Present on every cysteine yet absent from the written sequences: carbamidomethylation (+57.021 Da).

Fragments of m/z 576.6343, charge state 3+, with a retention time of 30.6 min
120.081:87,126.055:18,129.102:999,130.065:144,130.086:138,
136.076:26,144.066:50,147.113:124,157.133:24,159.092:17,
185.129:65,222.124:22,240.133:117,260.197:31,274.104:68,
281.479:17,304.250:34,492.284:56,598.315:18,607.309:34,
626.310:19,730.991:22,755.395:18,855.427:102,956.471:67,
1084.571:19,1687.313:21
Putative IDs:
1. EKSDAIKTTFDTMLK (confidence 0.99)
Formula: C75H126N18O26S
Monoisotopic mass: 1726.8811 Da
Precursor error: -0.0 ppm
Cleavages seen: 7 of 14
Protein match: Venom Protein (A0A646QC78)
Residues: 155-169
Observed mass: 1726.881 Da
Peak identities:
120.081:87 (imm F),126.055:18 (none),129.102:999 (y1-H2O),130.065:144 (none),130.086:138 (y1-NH3),
136.076:26 (none),144.066:50 (none),147.113:124 (y1),157.133:24 (none),159.092:17 (none),
185.129:65 (none),222.124:22 (none),240.133:117 (b2-H2O),260.197:31 (y2),274.104:68 (internal SDA),
281.479:17 (none),304.250:34 (none),492.284:56 (y4),598.315:18 (none),607.309:34 (y5),
626.310:19 (b6-H2O),730.991:22 (none),755.395:18 (b7-NH3),855.427:102 (y7),956.471:67 (y8),
1084.571:19 (y9),1687.313:21 (none)

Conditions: Sample origin: Hemiscolopendra marginata. The sample: material: whole venom; treatment: spiked with E. coli protein standards. Proteins were digested with trypsin. Instrument for these spectra: Q Exactive.